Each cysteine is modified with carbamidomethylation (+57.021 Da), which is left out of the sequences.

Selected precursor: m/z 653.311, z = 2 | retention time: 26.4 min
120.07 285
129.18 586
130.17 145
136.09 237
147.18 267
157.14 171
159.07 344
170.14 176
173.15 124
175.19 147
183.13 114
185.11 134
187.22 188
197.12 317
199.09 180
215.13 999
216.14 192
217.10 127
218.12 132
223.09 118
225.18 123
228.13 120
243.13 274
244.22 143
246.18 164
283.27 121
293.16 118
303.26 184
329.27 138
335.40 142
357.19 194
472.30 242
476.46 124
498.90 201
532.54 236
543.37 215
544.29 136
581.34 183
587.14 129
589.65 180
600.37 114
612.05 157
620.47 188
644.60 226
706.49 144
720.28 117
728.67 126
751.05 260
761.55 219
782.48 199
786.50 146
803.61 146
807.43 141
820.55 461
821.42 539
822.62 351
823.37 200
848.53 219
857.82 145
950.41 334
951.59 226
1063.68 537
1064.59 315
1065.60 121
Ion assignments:
- y1-H2O, 129.18
- immonium Y, 136.09
- y1, 147.18
- a2, 215.13
- b2-H2O, 225.18
- b2, 243.13
- y4, 472.30
- y9^2, 532.54
- y5, 543.37
- b5, 600.37
- prec-H2O^2, 644.60
- y6, 706.49
- y7, 821.42
- y8, 950.41
- y8 M+1, 951.59
- y9, 1063.68
- y9 M+1, 1064.59
First choice: EILEDYAHGMK
Probability: 0.99
Runners-up: -
Mods: none
Explained intensity: 40%
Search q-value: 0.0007
Measured neutral mass: 1304.607 Da
Order not fixed by the main ion series: E1-I2, H8-M10

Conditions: Species: Buchnera aphidicola str. APS (Acyrthosiphon pisum). Sample details: strain: APS (symbiont of Acyrthosiphon pisum); material: Buchnera cells isolated from pea aphids; host: Acyrthosiphon pisum line LSR1, 4th instar. Peptides were produced with trypsin as the protease. The measurements were made on Orbitrap Fusion. Fragment masses are of low resolution, good to about 0.5 m/z.